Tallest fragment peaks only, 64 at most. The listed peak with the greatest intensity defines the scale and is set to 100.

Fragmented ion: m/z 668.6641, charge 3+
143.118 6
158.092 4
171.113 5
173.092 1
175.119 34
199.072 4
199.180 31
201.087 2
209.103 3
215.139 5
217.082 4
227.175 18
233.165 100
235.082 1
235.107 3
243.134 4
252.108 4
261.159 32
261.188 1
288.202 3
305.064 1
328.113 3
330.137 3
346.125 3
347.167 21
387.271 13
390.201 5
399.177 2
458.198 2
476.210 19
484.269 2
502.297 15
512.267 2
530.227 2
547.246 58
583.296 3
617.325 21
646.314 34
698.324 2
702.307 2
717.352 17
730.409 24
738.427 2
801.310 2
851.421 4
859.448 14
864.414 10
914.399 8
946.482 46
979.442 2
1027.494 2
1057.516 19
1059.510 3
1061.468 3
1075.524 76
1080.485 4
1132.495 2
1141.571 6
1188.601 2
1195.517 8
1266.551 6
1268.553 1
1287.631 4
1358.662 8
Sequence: ILLFNHADTDFAVAEGDR (prob. 0.99)
Modifications: none; Elemental formula: C89H134N24O29; Calculated monoisotopic mass: 2002.9749 Da; Mass error: -2.2 ppm; Bonds covered: 13 of 17; Protein match: Deoxyuridine 5'-triphosphate nucleotidohydrolase (BJF96_g2207, A0A2J8F3H2); Taxon: Verticillium dahliae; Measured neutral mass: 2002.970 Da; Residues whose order the peaks leave open: L3-N5, G16-D17
Ions assigned:
- 175.119: y1 +R
- 347.167: y3 +GD
- 476.210: y4 +E
- 547.246: y5 +A
- 646.314: y6 +V
- 717.352: y7 +A
- 864.414: y8 +F
- 979.442: y9 +D
- 1080.485: y10 +T
- 1195.517: y11 +D
- 1266.551: y12 +A
- 702.307: y13++ +H
- 227.175: b2 +IL
- 738.427: b6
- 1287.631: b11
- 1358.662: b12 +A
- 158.092: y1-NH3
- 330.137: y3-NH3
- 458.198: y4-H2O
- 530.227: y5-NH3
- 199.180: a2
- 399.177: int. FNH

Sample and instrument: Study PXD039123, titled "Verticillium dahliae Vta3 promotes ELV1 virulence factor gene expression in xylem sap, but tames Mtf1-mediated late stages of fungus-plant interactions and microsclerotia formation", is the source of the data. Species sampled: Verticillium dahliae JR2. The proteins had been digested by trypsin. Instrument of acquisition: Q Exactive HF. Where isotope peaks gave a fragment's charge, it was converted to its singly charged m/z.